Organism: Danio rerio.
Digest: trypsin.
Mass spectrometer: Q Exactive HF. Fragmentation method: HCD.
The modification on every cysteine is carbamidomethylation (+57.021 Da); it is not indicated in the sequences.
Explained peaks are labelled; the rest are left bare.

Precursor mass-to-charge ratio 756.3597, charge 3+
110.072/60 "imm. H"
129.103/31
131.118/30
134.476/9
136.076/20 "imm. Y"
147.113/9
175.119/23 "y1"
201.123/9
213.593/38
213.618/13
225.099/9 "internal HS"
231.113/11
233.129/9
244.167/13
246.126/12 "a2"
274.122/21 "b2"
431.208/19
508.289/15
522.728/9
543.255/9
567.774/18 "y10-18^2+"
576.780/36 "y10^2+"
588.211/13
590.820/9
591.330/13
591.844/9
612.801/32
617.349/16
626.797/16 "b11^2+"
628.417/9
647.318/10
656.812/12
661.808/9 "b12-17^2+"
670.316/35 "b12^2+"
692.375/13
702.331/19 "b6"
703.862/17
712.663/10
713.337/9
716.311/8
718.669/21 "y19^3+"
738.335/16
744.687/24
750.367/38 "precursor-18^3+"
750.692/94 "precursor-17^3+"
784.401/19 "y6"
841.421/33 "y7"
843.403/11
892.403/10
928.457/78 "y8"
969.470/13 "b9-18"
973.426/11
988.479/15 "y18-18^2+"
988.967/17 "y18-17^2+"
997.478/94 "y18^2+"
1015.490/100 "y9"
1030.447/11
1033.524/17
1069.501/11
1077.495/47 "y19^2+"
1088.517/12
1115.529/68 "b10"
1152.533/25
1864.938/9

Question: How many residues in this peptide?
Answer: 20 residues.

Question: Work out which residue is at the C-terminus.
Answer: Arginine, symbol R.

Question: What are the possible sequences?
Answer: LCGNTRPSTQHSSGTTMYLR (very high)